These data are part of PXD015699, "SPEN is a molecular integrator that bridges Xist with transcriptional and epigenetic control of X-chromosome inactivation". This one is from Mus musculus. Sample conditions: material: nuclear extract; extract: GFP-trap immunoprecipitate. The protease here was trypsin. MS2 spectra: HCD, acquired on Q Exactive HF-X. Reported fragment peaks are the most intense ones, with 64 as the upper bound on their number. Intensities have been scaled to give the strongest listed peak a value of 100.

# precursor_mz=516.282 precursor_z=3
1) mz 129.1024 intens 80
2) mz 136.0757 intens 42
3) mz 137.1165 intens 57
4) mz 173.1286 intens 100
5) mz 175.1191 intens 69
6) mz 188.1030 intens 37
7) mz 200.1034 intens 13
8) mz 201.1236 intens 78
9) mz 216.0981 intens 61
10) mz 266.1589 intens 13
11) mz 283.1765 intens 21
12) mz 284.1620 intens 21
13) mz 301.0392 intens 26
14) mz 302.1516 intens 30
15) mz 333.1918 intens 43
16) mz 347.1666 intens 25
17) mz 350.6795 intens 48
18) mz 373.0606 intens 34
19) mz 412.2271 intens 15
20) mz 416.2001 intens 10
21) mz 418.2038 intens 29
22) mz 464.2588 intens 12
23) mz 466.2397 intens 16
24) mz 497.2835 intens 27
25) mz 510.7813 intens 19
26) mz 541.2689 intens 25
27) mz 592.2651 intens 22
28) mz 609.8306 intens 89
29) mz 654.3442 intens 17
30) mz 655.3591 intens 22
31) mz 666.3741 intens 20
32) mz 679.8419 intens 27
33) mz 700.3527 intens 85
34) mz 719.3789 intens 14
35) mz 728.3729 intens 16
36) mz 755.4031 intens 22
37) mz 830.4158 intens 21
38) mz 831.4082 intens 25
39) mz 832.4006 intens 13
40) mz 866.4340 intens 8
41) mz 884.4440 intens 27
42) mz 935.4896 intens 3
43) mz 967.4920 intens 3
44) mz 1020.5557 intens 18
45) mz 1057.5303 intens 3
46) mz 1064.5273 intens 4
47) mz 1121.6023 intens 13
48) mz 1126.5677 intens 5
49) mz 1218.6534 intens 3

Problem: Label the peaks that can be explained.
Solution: {"y3 +QEK(+8)": 412.2271, "y4 +E": 541.2689, "y6 +TI": 755.4031, "y7 +E": 884.4440, "y8 +K(+8)": 1020.5557, "y8^2": 510.7813, "y9 +T": 1121.6023, "y10 +P": 1218.6534, "y10^2": 609.8306, "y11^2 +L": 666.3741, "b2 +NT": 216.0981, "y1-H2O": 137.1165, "y2-H2O": 266.1589, "y7-H2O": 866.4340, "a2": 188.1030, "int. PTK(+8)E": 464.2588}

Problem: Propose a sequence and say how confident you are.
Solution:
1. NTLPTK(+8)ETIEQEK(+8), high, 99%